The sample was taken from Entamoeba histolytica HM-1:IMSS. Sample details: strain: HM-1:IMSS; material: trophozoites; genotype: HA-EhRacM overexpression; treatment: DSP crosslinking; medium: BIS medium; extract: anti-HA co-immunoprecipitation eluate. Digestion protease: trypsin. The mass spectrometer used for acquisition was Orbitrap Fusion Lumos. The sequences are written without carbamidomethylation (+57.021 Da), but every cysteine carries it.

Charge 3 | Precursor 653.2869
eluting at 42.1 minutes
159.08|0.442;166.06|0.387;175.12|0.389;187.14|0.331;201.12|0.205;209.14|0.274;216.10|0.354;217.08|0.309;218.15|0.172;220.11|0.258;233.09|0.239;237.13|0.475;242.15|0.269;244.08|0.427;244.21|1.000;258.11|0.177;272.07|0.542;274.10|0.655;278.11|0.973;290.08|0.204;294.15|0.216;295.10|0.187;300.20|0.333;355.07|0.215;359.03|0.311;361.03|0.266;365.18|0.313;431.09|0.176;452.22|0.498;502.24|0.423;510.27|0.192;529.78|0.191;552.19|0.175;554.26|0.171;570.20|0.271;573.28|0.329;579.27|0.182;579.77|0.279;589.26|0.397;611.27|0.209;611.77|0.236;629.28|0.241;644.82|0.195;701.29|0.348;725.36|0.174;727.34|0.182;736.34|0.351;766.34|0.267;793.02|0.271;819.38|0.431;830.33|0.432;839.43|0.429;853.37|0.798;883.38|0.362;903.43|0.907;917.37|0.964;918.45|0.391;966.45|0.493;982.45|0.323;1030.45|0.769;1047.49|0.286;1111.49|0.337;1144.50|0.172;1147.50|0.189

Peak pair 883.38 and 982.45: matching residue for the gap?
gap=99.07; residue=valine (V); residue mass=99.07

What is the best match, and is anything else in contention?
ECNTTLQEVM[Oxidation]YAHAM[Oxidation]K
ID confidence: 99%

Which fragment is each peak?
m/z 294.15: y2
m/z 365.18: y3
m/z 502.24: y4
m/z 573.28: y5
m/z 736.34: y6
m/z 883.38: y7
m/z 982.45: y8
m/z 1111.49: y9
m/z 727.34: y12^2
m/z 290.08: b2
m/z 819.38: y7-CH4SO
m/z 918.45: y8-CH4SO
m/z 1047.49: y9-CH4SO
m/z 611.27: y10-H2O^2
m/z 611.77: y10-NH3^2
m/z 272.07: b2-H2O
m/z 701.29: b6-H2O
m/z 830.33: b7-NH3